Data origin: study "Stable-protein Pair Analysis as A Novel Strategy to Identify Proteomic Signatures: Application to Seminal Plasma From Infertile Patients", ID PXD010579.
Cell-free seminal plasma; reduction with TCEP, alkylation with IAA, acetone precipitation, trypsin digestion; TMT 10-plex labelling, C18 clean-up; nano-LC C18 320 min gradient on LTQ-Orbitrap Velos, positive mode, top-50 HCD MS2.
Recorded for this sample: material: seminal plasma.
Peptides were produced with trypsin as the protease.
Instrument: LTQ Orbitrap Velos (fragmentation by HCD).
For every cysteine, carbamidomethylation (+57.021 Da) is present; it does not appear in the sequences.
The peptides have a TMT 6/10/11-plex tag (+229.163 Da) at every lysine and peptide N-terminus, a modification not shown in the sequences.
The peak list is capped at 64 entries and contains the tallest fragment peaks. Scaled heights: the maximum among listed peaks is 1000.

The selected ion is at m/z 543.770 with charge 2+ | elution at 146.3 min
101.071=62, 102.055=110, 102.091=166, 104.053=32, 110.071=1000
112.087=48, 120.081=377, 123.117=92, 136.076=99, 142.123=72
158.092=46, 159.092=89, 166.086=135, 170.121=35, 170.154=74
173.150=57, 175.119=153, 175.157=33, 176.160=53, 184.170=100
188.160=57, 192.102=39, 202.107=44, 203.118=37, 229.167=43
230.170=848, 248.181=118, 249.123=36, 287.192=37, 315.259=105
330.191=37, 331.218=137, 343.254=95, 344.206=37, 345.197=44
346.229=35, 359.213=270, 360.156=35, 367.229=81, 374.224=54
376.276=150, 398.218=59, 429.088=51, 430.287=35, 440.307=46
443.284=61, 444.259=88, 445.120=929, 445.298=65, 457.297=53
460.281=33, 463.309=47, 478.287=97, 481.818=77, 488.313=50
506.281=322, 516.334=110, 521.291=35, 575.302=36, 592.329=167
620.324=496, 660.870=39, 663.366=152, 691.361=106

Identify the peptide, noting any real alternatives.
EFNAETF, probability 0.95

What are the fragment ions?
230.17 is tag ion, 620.32 is b3, 120.08 is imm F, 506.28 is b2, 359.21 is b1, 592.33 is a3, 663.37 is a4, 331.22 is a1, 166.09 is y1, 102.06 is imm E, 691.36 is b4, 478.29 is a2, 249.12 is y2-H2O